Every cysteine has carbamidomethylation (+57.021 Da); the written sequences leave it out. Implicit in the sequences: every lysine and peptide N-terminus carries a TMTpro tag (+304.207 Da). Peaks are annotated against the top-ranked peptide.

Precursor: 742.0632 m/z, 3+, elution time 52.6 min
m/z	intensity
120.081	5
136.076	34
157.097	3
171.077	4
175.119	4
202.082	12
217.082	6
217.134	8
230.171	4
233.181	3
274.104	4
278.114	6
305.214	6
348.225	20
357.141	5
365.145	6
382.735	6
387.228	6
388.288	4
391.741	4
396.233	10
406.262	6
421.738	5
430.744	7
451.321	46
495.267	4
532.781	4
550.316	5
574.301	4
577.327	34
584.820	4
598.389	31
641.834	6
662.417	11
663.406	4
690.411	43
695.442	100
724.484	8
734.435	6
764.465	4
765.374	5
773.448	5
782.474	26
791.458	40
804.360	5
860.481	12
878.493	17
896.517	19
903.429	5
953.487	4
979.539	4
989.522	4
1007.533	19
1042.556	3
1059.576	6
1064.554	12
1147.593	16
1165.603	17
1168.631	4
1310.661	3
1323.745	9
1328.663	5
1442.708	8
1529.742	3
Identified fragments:
m/z 451.321: y1 +K
m/z 598.389: y2 +F
m/z 695.442: y3 +P
m/z 348.225: y3++
m/z 782.474: y4 +S
m/z 391.741: y4++
m/z 896.517: y5 +N
m/z 1059.576: y6 +Y
m/z 406.262: b1 +T
m/z 577.327: b3 +GN
m/z 690.411: b4 +I
m/z 791.458: b5 +T
m/z 878.493: b6 +S
m/z 1007.533: b7 +E
m/z 1064.554: b8 +G
m/z 1165.603: b9 +T
m/z 1328.663: b10 +Y
m/z 1442.708: b11 +N
m/z 1529.742: b12 +S
m/z 764.465: y4-H2O
m/z 382.735: y4-H2O++
m/z 1042.556: y6-NH3
m/z 773.448: b5-H2O
m/z 860.481: b6-H2O
m/z 989.522: b7-H2O
m/z 1147.593: b9-H2O
m/z 1310.661: b10-H2O
m/z 662.417: a4
m/z 979.539: a7
m/z 202.082: internal-NS
m/z 217.082: internal-SE
m/z 274.104: internal-SEG
m/z 278.114: internal-YN
m/z 365.145: internal-YNS
m/z 120.081: imm. F
m/z 136.076: imm. Y
m/z 305.214: whole tag
What it could be:
1. TGNITSEGTYNSPFK (near certain, 99%)
PTMs: only the fixed ones
Molecular formula: C86[13C]14H156N20[15N]4O32
Mass error: +0.4 ppm
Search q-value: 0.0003
Protein's organism: Mus musculus
Neutral mass: 2223.168 Da
Stretches of unproven order: G2-N3

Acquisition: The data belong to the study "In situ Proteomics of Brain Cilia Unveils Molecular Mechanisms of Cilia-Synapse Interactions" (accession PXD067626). This sample is of Mus musculus origin. Sample details: extract: streptavidin-enriched biotinylated proteins; fraction: fraction 7. The proteins had been digested by trypsin. Acquired with HCD fragmentation.